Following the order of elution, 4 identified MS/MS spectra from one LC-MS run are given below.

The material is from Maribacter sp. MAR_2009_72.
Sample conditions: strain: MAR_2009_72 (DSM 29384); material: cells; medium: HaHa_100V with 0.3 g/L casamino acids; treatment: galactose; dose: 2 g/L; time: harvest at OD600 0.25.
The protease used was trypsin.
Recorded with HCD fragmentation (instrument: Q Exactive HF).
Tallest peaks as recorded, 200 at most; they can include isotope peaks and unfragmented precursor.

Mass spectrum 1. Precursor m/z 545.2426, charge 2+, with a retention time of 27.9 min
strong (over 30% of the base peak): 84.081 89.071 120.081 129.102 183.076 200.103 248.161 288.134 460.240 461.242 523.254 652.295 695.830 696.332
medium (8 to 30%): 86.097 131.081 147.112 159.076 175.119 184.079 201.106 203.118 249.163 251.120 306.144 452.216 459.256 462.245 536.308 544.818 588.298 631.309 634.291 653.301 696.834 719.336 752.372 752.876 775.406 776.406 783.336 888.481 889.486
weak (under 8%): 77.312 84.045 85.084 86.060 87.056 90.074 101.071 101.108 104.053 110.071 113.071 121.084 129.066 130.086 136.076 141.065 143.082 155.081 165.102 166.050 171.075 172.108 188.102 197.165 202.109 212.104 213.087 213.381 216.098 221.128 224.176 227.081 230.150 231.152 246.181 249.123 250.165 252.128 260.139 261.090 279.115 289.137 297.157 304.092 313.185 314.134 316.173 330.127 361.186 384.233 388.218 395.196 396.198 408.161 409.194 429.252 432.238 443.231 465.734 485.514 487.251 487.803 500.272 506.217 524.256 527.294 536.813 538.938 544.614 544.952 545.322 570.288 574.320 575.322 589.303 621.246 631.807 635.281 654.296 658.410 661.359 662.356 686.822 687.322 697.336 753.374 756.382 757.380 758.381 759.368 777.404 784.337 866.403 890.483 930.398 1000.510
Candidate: GTFMEAGM[Oxidation]TK with an M+1 precursor
P(correct): 0.99
Monoisotopic mass: 1087.4678 Da
Intensity explained: 42%
Bonds covered: 8 of 9
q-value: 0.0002
Fragment assignments:
  147.112 y_1
  248.161 y_2
  395.196 y_3
  452.216 y_4
  523.254 y_5
  652.295 y_6
  783.336 y_7
  930.398 y_8
  159.076 b_2
  306.144 b_3
  129.102 y_1-H2O
  130.086 y_1-NH3
  230.150 y_2-H2O
  388.218 y_4-CH4SO
  459.256 y_5-CH4SO
  588.298 y_6-CH4SO
  634.291 y_6-H2O
  719.336 y_7-CH4SO
  866.403 y_8-CH4SO
  141.065 b_2-H2O
  288.134 b_3-H2O
  131.081 a_2
  408.161 internal FME
  84.045 imm(E-H2O)
  84.081 imm(K-NH3)
  101.108 imm(K)
  104.053 imm(M)
  120.081 imm(F)
  85.084 imm(K-NH3) 13C
  121.084 imm(F) 13C
  249.163 y_2 13C
  250.165 y_2 13C2
  289.137 b_3-H2O 13C
  524.256 y_5 13C
  589.303 y_6-CH4SO 13C
  653.301 y_6 13C
  784.337 y_7 13C

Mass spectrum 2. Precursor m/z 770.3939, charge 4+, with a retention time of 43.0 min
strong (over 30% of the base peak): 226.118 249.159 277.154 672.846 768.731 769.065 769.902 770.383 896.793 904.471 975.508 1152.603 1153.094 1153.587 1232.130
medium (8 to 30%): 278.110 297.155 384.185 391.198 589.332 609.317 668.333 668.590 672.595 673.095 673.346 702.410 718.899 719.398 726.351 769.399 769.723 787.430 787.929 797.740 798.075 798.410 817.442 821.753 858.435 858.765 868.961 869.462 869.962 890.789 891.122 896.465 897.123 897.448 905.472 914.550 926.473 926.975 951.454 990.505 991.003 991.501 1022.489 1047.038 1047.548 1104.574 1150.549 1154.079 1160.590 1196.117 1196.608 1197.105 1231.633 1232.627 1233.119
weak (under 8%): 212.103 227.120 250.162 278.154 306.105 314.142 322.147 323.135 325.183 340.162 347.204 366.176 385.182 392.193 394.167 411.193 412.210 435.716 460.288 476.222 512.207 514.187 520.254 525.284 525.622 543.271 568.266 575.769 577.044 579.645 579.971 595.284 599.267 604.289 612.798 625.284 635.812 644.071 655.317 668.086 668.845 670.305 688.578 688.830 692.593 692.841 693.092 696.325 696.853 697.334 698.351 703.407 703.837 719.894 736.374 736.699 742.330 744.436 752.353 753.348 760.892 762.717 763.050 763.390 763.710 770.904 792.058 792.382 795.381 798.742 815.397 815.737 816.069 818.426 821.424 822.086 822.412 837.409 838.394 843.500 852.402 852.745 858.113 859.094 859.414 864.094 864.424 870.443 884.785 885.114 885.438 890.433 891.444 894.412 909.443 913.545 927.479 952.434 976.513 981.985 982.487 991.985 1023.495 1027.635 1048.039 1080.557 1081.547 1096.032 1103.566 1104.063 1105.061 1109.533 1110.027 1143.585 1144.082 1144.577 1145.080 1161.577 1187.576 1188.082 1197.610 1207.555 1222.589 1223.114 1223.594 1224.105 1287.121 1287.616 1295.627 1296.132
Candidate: LYNPQASPNIQDYHTVRPIPQNQIDR with an M+1 precursor
P(correct): 0.90
Monoisotopic mass: 3076.5479 Da
Intensity explained: 51%
Bonds covered: 13 of 25
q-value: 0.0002
Fragment assignments:
  870.443 y_7
  718.899 y_12++
  787.430 y_13++
  525.284 y_13+++
  868.961 y_14++
  579.645 y_14+++
  926.473 y_15++
  990.505 y_16++
  1047.038 y_17++
  736.374 y_18+++
  1152.603 y_19++
  768.731 y_19+++
  1196.117 y_20++
  797.740 y_20+++
  1231.633 y_21++
  821.424 y_21+++
  896.465 y_23+++
  672.595 y_23++++
  277.154 b_2
  391.198 b_3
  1104.574 b_19++
  736.699 b_19+++
  981.985 y_16-NH3++
  1143.585 y_19-H2O++
  1223.114 y_21-NH3++
  1080.557 b_10-H2O
  1081.547 b_10-NH3
  249.159 a_2
  212.103 internal NP
  226.118 internal PQ
  297.155 internal PQA
  340.162 internal NPQ
  384.185 internal PQAS
  595.284 internal PQASPN
  227.120 internal PQ 13C
  250.162 a_2 13C
  525.622 y_13+++ 13C
  672.846 y_23++++ 13C
  673.095 y_23++++ 13C2
  673.346 y_23++++ 13C3
  719.398 y_12++ 13C
  719.894 y_12++ 13C2
  769.065 y_19+++ 13C
  769.399 y_19+++ 13C2
  787.929 y_13++ 13C
  798.075 y_20+++ 13C
  798.410 y_20+++ 13C2
  798.742 y_20+++ 13C3
  821.753 y_21+++ 13C
  822.086 y_21+++ 13C2
  869.462 y_14++ 13C
  869.962 y_14++ 13C2
  896.793 y_23+++ 13C
  897.123 y_23+++ 13C2
  926.975 y_15++ 13C
  927.479 y_15++ 13C2
  982.487 y_16-NH3++ 13C
  991.003 y_16++ 13C
  991.501 y_16++ 13C2
  1047.548 y_17++ 13C
  1144.082 y_19-H2O++ 13C
  1144.577 y_19-H2O++ 13C2
  1145.080 y_19-H2O++ 13C3
  1232.130 y_21++ 13C
  1232.627 y_21++ 13C2
  1233.119 y_21++ 13C3

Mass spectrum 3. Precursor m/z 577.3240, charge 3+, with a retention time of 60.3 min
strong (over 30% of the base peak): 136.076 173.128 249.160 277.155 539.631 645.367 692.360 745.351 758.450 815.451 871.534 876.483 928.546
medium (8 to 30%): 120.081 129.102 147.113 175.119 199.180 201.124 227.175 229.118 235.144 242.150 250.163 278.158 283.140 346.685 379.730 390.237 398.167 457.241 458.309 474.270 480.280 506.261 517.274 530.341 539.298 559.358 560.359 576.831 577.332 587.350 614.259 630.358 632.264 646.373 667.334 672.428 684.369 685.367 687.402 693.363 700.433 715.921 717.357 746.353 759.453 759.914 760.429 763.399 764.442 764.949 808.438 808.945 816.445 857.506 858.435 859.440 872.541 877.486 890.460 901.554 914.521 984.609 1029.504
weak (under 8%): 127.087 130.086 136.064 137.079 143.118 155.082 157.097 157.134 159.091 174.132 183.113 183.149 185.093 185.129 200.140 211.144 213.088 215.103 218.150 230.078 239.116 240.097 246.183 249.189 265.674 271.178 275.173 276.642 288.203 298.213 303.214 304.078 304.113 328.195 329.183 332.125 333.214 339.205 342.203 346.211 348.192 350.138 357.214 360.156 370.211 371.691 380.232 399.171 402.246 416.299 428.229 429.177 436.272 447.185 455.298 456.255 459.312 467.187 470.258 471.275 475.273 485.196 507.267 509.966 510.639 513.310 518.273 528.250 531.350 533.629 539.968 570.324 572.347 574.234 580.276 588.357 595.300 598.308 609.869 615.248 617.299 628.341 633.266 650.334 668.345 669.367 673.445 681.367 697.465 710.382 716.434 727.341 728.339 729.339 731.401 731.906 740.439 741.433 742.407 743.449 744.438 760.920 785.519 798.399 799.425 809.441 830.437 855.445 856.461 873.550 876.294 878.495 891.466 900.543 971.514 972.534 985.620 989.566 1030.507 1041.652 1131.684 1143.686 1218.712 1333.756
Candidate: IPGQDSFIILDNIRK with an M+1 precursor
P(correct): 0.99
Monoisotopic mass: 1727.9570 Da
Intensity explained: 34%
Bonds covered: 14 of 14
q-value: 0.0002
Fragment assignments:
  147.113 y_1
  303.214 y_2
  416.299 y_3
  530.341 y_4
  265.674 y_4++
  645.367 y_5
  758.450 y_6
  379.730 y_6++
  871.534 y_7
  436.272 y_7++
  984.609 y_8
  1131.684 y_9
  1218.712 y_10
  609.869 y_10++
  1333.756 y_11
  731.401 y_12++
  759.914 y_13++
  808.438 y_14++
  539.298 y_14+++
  211.144 b_2
  745.351 b_7
  858.435 b_8
  971.514 b_9
  129.102 y_1-H2O
  130.086 y_1-NH3
  200.140 y_3-NH3++
  513.310 y_4-NH3
  628.341 y_5-NH3
  740.439 y_6-H2O
  741.433 y_6-NH3
  580.276 b_6-H2O
  727.341 b_7-H2O
  183.149 a_2
  717.357 a_7
  830.437 a_8
  283.140 internal PGQ
  342.203 internal ILD
  348.192 internal SFI
  398.167 internal PGQD
  485.196 internal PGQDS
  632.264 internal PGQDSF
  120.081 imm(F)
  380.232 y_6++ 13C
  399.171 internal PGQD 13C
  539.631 y_14+++ 13C
  539.968 y_14+++ 13C2
  633.266 internal PGQDSF 13C
  646.373 y_5 13C
  728.339 b_7-H2O 13C
  729.339 b_7-H2O 13C2
  731.906 y_12++ 13C
  746.353 b_7 13C
  759.453 y_6 13C
  808.945 y_14++ 13C
  809.441 y_14++ 13C2
  859.440 b_8 13C
  872.541 y_7 13C
  873.550 y_7 13C2
  985.620 y_8 13C

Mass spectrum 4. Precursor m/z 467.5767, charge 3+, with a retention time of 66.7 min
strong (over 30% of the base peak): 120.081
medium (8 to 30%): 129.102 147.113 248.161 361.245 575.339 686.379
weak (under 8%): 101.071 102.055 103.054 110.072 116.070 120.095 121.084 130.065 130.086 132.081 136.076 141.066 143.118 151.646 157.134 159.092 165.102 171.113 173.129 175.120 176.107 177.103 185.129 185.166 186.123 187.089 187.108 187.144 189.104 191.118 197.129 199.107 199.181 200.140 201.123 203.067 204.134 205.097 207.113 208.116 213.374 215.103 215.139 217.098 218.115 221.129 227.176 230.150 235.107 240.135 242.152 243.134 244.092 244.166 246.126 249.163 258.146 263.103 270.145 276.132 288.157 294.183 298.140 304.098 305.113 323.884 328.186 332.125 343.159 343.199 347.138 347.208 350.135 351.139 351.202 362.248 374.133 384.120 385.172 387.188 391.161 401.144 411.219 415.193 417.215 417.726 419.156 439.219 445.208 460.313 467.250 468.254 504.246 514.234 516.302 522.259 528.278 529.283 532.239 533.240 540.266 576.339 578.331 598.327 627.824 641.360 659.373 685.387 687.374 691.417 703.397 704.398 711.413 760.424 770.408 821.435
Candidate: FDSISFQDVLTK with an M+1 precursor
P(correct): 0.99
Monoisotopic mass: 1398.7031 Da
Intensity explained: 65%
Bonds covered: 8 of 11
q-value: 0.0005
Fragment assignments:
  147.113 y_1
  248.161 y_2
  361.245 y_3
  460.313 y_4
  575.339 y_5
  703.397 y_6
  263.103 b_2
  350.135 b_3
  129.102 y_1-H2O
  130.086 y_1-NH3
  230.150 y_2-H2O
  116.070 y_2-NH3++
  685.387 y_6-H2O
  686.379 y_6-NH3
  343.199 y_6-H2O++
  332.125 b_3-H2O
  445.208 b_4-H2O
  532.239 b_5-H2O
  235.107 a_2
  173.129 internal SI-CO
  187.108 internal DV-CO
  187.144 internal LT-CO
  197.129 internal LT-H2O
  201.123 internal SI
  203.067 internal DS
  215.103 internal DV
  215.139 internal LT
  244.092 internal QD
  270.145 internal SIS-H2O
  276.132 internal FQ
  288.157 internal SIS
  328.186 internal DVL
  343.159 internal QDV
  391.161 internal FQD
  101.071 imm(Q)
  120.081 imm(F)
  121.084 imm(F) 13C
  249.163 y_2 13C
  351.139 b_3 13C
  362.248 y_3 13C
  533.240 b_5-H2O 13C
  576.339 y_5 13C
  704.398 y_6 13C